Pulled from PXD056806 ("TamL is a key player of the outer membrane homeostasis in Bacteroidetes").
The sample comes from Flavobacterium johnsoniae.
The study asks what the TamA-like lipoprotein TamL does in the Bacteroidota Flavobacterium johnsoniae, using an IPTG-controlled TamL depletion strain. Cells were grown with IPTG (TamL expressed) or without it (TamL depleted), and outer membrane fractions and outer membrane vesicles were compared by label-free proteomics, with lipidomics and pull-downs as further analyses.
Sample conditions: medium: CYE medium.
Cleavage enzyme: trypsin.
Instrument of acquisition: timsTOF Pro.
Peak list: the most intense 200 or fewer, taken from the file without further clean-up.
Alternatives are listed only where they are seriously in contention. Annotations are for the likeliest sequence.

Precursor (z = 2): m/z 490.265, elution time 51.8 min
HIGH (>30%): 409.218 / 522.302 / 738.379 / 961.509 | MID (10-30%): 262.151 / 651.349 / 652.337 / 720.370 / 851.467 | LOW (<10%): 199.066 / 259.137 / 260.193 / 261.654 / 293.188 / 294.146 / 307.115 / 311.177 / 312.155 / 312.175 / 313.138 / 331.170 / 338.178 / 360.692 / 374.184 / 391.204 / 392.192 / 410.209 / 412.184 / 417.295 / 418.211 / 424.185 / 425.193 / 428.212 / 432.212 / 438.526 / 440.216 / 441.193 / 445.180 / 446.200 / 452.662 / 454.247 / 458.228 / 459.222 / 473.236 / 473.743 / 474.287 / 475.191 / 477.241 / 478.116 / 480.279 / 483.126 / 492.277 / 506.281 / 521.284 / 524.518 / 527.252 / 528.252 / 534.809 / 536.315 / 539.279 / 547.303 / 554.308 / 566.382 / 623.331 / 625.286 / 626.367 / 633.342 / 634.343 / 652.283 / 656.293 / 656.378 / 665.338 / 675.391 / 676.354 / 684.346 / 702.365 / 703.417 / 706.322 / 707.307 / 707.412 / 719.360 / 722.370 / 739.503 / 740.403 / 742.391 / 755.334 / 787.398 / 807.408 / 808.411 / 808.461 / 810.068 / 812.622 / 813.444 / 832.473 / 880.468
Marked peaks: y2+ 262.151, y3+ 409.218, y4+ 522.302, y4++ 261.654, y5+ 651.349, y6+ 738.379, y7+ 851.467, b4+ 458.228, y3-H2O+ 391.204, y3-NH3+ 392.192, y5-H2O+ 633.342, y6-H2O+ 720.370, y6-H2O++ 360.692, b3-H2O+ 311.177, b3-NH3+ 312.155, b4-H2O+ 440.216, b4-NH3+ 441.193, b7-H2O+ 787.398
Best match: QLSELFSR
Probability: 0.99
Theoretical neutral mass: 978.5134 Da; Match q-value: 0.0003; Precursor neutral mass: 978.515 Da; Order not shown by the fragments: S7-R8